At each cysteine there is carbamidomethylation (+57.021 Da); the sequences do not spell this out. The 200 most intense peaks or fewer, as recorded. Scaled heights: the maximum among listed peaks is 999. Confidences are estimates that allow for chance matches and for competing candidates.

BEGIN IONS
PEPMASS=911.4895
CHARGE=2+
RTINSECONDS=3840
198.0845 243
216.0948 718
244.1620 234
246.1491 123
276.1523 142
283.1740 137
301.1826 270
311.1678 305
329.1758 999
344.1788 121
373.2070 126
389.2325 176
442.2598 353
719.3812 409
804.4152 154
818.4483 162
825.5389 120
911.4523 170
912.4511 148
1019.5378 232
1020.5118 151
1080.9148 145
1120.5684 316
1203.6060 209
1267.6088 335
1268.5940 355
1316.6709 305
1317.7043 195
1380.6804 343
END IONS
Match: NTLLIM[Oxidation]TSNVGSSVIEK
P(correct): 99%
Other contenders: none
Modifications: oxidation on M6
Theoretical neutral mass: 1820.9554 Da
Precursor mass error: +5.0 ppm
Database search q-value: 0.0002
Annotation: y2+ +EK 276.1523 | y3+ +I 389.2325 | y7+ 719.3812 | y8+ +V 818.4483 | y10+ +SN 1019.5378 | y11+ +T 1120.5684 | y12+ +M[Oxidation] 1267.6088 | y13+ +I 1380.6804 | b2+ +NT 216.0948 | b3+ +L 329.1758 | b4+ +L 442.2598 | y12-CH4SO+ 1203.6060 | b2-H2O+ 198.0845 | b3-H2O+ 311.1678 | a3+ 301.1826

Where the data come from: The sample material stems from Arabidopsis thaliana. Digestion: trypsin. Acquisition: HCD on Orbitrap Exploris 480.